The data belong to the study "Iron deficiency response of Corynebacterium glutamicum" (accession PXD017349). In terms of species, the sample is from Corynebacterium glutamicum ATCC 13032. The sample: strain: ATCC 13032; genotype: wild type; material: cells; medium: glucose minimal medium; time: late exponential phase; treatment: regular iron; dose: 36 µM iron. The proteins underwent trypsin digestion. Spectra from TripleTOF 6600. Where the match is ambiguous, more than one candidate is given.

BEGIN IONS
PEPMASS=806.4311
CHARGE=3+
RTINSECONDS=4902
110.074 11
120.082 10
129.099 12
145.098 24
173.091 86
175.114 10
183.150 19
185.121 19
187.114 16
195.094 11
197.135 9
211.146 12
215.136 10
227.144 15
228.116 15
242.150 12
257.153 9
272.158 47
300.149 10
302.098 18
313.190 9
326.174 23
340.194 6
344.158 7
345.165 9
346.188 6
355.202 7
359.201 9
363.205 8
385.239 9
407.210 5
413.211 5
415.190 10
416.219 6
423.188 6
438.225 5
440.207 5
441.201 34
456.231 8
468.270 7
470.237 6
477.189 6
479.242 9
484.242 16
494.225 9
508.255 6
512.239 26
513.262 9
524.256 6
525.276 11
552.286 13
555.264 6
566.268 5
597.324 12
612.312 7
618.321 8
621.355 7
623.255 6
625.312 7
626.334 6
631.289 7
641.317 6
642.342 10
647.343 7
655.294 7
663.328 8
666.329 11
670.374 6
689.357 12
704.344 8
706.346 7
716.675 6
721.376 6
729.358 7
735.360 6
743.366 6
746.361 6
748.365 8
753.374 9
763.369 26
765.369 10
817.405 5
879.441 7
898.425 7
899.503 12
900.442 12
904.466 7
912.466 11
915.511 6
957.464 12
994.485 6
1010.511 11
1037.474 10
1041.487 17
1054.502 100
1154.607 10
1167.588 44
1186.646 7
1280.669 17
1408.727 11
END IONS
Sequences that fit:
1) TAVLPLDDALQILPGHGPTTTMR (0.99)
Calculated monoisotopic mass: 2416.2784 Da
Explained intensity: 38%
From protein: Zn-dependent hydrolases, including glyoxylases (Cgl1648, Q8NQ06)
Position in protein: 179-201
Organism: Corynebacterium glutamicum
Observed mass: 2416.271 Da
Stretches of unproven order: T1-A2, P5-L10, P18-T19, T21-R23
Ions assigned: 407.21 -> y3; 508.26 -> y4; 706.35 -> y6; 763.37 -> y7; 900.44 -> y8; 957.46 -> y9; 479.24 -> y9++; 1054.50 -> y10; 1167.59 -> y11; 1280.67 -> y12; 1408.73 -> y13; 173.09 -> b2; 272.16 -> b3; 385.24 -> b4; 345.17 -> y6-NH3++; 746.36 -> y7-NH3; 1037.47 -> y10-NH3; 145.10 -> a2; 302.10 -> int. DDA; 625.31 -> int. PLDDAL; 110.07 -> imm. H